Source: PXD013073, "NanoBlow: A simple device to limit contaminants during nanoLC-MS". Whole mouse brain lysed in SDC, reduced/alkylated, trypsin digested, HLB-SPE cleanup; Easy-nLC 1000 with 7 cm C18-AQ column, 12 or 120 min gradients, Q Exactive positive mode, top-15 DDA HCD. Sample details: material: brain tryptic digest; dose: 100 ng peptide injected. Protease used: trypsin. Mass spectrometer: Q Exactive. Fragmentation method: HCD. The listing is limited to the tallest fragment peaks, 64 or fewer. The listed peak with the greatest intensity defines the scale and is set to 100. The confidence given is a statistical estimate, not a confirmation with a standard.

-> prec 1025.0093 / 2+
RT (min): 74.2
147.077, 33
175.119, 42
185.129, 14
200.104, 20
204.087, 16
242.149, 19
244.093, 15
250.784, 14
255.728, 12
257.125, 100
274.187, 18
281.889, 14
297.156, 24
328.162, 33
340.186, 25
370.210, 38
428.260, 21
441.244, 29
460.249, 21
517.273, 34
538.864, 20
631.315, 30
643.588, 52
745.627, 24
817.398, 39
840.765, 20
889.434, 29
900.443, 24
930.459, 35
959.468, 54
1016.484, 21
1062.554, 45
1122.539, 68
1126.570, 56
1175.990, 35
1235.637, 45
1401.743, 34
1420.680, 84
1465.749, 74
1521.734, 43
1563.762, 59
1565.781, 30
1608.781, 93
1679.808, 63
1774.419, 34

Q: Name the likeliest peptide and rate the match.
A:
1. GAQIASTGQLYAAWNGGLDR | 0.99

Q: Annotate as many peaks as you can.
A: 257.125 -> b3, 1608.781 -> y15, 1420.680 -> y13, 1122.539 -> y10, 1679.808 -> y16, 959.468 -> y9, 1235.637 -> y11, 1521.734 -> y14, 175.119 -> y1, 817.398 -> y7, 370.210 -> b4, 517.273 -> y5, 631.315 -> y6, 441.244 -> b5, 460.249 -> y4, 1016.484 -> p-NH3++, 200.104 -> internal AQ, 242.149 -> internal QI, 185.129 -> internal IA

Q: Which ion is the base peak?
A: The signal at m/z 257.125 is annotated b3: the first 3 residues (GAQ), charge 1+.

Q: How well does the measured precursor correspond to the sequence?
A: Error -1.7 ppm vs. calculated m/z 1025.0111.